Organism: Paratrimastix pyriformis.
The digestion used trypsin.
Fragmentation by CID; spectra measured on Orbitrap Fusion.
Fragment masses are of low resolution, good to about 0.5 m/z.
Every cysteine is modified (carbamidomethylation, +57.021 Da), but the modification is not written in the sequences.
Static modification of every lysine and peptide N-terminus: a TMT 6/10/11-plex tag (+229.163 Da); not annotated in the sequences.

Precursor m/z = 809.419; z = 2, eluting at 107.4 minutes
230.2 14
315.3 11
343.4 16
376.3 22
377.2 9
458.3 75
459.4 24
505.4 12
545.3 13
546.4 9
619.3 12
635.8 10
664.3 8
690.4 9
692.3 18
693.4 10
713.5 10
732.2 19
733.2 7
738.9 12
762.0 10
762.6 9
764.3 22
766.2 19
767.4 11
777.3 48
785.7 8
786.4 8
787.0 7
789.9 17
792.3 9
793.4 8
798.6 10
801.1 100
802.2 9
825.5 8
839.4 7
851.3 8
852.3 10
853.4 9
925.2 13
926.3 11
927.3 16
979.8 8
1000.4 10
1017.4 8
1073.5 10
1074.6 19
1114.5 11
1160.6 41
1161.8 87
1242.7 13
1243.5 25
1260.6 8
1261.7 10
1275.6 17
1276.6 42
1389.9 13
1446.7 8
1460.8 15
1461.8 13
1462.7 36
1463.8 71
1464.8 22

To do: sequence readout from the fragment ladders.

From precursor m/z 809.419 and charge 2+, the neutral mass comes to 1616.823 Da.

y series, read from the C-terminus, starting from water plus a proton (19.018):
y1 376.3: +357.3 = K(+229.16)
y2 505.4: +129.1 = E
y3 619.3: +113.9 = N
y4 766.2: +146.9 = F
y6 1073.5: +307.3 = a gap consistent with C(+57.02) + F, or C(+57.02) + M(+15.99)
y7 1160.6: +87.1 = S
y8 1275.6: +115.0 = D
Whole peptide (MH+) minus the last y ion: 342.2 = L/I with the terminal +229.16

b ions read from the N-terminal end; the starting point is a proton (1.007):
b1 343.4: +342.4 = L/I with the terminal +229.16
b2 458.3: +114.9 = D
b3 545.3: +87.0 = S
b4 692.3: +147.0 = F
b5 852.3: +160.0 = C(+57.02)
b(n) 1242.7: +390.4 = a stretch that the mass alone does not identify
Subtract the last b ion from the whole peptide (MH+, less water): 357.1 = K(+229.16)

Answer: the peptide is IDSFCFNEK, with calculated mass 1616.827 Da. Telling L from I takes more than these masses.

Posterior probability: 0.99
Fragment assignments: 458.3 -> b2; 1160.6 -> y7; 459.4 -> b2 13C; 376.3 -> y1; 766.2 -> y4; 692.3 -> b4; 1275.6 -> y8; 343.4 -> b1; 545.3 -> b3; 1242.7 -> b8; 619.3 -> y3; 505.4 -> y2; 767.4 -> y4 13C; 315.3 -> a1; 693.4 -> b4 13C; 852.3 -> b5; 1073.5 -> y6; 664.3 -> a4